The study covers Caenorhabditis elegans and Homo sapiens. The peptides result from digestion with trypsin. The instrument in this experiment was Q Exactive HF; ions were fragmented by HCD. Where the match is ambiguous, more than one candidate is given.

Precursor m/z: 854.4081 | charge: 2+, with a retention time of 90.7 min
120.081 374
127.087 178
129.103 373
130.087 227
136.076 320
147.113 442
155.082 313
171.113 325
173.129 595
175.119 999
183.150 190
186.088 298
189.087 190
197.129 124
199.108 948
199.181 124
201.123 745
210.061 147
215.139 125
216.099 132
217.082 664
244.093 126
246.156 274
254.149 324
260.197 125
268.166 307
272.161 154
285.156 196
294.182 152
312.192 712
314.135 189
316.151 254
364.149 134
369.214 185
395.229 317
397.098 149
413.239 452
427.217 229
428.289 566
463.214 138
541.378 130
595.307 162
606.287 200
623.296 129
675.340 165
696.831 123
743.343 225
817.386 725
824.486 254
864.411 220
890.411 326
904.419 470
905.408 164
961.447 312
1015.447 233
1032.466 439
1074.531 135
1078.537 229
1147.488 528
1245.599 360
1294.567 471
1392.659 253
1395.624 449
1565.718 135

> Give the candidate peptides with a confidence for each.
SEVFGNLAFHNESTR [very strong, 99%]

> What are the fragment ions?
120.081 -> immonium F | 175.119 -> y_1 | 189.087 -> a_2 | 217.082 -> b_2 | 285.156 -> int. GNL | 316.151 -> b_3 | 463.214 -> b_4 | 606.287 -> y_5 | 623.296 -> y_11++ | 696.831 -> y_12++ | 743.343 -> y_6 | 890.411 -> y_7 | 961.447 -> y_8 | 1074.531 -> y_9 | 1245.599 -> y_11 | 1392.659 -> y_12